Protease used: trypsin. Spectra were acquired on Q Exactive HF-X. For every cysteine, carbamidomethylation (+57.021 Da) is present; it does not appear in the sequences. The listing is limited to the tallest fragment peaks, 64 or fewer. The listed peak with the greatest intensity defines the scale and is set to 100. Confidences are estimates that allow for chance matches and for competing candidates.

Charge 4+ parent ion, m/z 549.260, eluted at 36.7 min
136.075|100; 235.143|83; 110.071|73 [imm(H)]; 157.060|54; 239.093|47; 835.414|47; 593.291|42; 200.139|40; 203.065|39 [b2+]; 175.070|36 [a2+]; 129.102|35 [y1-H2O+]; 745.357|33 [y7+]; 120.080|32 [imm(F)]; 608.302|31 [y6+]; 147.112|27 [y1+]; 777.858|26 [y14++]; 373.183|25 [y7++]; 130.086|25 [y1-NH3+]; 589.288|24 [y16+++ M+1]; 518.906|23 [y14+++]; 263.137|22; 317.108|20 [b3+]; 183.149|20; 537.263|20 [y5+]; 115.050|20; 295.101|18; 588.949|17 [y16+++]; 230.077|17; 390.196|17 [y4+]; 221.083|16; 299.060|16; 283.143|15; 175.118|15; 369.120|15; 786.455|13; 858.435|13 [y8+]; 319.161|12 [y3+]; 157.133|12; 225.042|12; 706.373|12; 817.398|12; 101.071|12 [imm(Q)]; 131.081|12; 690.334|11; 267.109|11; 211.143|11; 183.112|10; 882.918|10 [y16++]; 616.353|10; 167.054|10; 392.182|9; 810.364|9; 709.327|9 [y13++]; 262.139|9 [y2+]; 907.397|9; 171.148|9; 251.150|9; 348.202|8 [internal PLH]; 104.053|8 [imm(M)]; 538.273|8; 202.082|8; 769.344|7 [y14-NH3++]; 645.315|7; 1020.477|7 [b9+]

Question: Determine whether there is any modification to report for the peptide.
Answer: Modifications to report: none.

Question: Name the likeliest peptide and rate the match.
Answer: SDNLPLHENGMQIHAFAGDK 90%
Likely co-fragmented peptide: YVELPDAYK [z=2] - 263.137 = b2+, 392.182 = b3+, 593.291 = y5+, 706.373 = y6+, 835.414 = y7+